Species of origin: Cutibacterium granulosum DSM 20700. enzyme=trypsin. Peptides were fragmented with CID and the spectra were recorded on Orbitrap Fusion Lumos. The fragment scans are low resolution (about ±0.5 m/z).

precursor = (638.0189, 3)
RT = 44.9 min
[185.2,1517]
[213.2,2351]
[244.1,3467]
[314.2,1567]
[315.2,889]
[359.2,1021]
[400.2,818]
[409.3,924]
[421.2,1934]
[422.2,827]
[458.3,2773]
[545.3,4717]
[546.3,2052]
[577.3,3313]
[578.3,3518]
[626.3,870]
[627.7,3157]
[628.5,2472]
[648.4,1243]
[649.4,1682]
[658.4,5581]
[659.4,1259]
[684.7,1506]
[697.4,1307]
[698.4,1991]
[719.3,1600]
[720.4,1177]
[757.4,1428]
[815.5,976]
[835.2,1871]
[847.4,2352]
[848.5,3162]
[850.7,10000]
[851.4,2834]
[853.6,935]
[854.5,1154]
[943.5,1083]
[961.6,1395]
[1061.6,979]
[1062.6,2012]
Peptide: VIAGNDKGTIGEVLSVDPK
Confidence in the match: 0.99
Could also be: n/a
Modified residues: none | Elemental formula: C83H142N22O29 | Theoretical neutral mass: 1911.0313 Da | Precursor error: +1.9 ppm | Cleavages seen: 9 of 18 | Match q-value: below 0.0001 | Source protein: Large ribosomal subunit protein uL24 (rplX, U1F7Y2) | Neutral mass: 1911.035 Da | Order not shown by the fragments: V1-I2, A3-K7, G8-I10, G11-E12, P18-K19
Peak assignments:
mz,ion
244.1,y2 +PK
359.2,y3 +D
458.3,y4 +V
545.3,y5 +S
658.4,y6 +L
757.4,y7 +V
943.5,y9 +GE
850.7,y17++
213.2,b2 +VI
698.4,b7
578.3,b12++
627.7,b13++ +V
684.7,b14++ +L
835.2,b17++ +SVD
185.2,a2
546.3,y5 13C
659.4,y6 13C